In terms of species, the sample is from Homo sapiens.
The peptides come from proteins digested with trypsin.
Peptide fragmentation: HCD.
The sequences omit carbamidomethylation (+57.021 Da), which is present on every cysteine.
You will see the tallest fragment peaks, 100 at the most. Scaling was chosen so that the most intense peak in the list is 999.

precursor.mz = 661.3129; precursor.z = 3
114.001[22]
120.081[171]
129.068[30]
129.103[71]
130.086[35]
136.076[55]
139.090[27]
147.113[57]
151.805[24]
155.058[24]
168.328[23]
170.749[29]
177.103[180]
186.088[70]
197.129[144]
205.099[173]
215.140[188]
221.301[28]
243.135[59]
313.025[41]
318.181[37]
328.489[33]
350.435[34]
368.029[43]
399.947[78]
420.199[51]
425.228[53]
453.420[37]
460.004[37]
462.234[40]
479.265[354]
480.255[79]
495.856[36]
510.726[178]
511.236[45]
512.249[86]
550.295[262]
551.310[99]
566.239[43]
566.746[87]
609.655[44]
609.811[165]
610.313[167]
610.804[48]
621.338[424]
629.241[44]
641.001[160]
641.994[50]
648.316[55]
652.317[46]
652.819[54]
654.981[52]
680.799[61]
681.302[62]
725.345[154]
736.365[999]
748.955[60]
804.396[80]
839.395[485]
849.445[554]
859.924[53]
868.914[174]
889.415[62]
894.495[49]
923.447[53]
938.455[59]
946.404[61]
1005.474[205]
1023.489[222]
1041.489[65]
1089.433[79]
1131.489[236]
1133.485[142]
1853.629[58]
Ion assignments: y1 +K 147.113 | y4 +GFQ 479.265 | y5 +A 550.295 | y6 +A 621.338 | y7 +D 736.365 | y8 +L 849.445 | y8^2 425.228 | y12^2 609.811 | y16^2 889.415 | b2 +GF 205.099 | b3 +I 318.181 | b10 1133.485 | b12^2 +LD 681.302 | y1-18 129.103 | y1-17 130.086 | y4-17 462.234 | y9-18^2 480.255 | a2 177.103 | int AG 129.068 | int GQ 186.088 | imm F 120.081 | y12^2 isotope 610.313
Candidate: GFIK[+43.0058]DCPSGQLDAAGFQK (70%); [+43.0058]-GFIKDCPSGQLDAAGFQK (15%)
Protein match: Neuronal calcium sensor 1 (NCS1, P62166)